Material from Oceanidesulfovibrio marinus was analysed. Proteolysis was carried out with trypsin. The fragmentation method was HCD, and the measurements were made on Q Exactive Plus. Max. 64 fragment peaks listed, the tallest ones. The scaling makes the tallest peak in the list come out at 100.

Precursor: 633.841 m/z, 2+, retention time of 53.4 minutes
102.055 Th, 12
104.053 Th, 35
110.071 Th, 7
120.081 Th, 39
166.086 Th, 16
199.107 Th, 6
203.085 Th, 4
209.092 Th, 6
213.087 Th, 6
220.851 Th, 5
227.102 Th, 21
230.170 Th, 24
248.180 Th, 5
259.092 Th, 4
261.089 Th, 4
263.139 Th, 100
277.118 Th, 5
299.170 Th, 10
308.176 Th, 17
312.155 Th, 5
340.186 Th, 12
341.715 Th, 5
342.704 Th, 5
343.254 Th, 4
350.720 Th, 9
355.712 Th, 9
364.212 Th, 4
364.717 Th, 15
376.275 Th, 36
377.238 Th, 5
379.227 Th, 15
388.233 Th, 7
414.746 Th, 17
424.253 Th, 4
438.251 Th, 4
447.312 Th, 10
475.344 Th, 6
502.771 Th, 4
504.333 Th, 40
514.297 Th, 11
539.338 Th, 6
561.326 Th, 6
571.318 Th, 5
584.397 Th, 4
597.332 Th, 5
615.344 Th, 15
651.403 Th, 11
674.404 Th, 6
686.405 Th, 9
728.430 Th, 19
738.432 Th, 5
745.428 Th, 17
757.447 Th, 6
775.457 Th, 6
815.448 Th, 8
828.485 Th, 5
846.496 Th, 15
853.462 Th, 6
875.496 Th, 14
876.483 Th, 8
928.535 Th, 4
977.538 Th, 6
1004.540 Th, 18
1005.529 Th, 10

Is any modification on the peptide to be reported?
Yes, the peptide has a TMT 6/10/11-plex tag on the N-terminus.

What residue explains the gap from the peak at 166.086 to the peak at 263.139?
The interval measures 97.053 and matches proline (P), residue mass 97.053.

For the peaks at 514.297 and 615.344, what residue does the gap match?
The interval measures 101.047 and matches threonine (T), residue mass 101.048.

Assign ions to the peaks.
Imm-E = 102.055 | Imm-H = 110.071 | Imm-F = 120.081 | y1+ = 166.086 | whole tag = 230.170 | y2+ = 263.139 | b4-H2O++ = 355.712 | b4++ = 364.717 | b1+ = 377.238 | b5++ = 438.251 | b6++ = 502.771 | b2+ = 514.297 | b3-H2O+ = 597.332 | b3+ = 615.344 | b4+ = 728.430 | b5+ = 875.496 | b6+ = 1004.540

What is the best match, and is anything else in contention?
[+229.1629]-FHTLFEPF - very strong

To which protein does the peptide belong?
histidine kinase (E8L03_18535, A0ABX6NKQ4), residues 1112 to 1119 (shared; other genes: 1).

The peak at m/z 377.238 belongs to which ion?
Ion: b1+. m/z: 377.238. Corresponds to the first residue (F), charge 1+.

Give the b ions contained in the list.
b1, b2, b3, b4, b5 and b6.

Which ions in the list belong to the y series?
y1 and y2.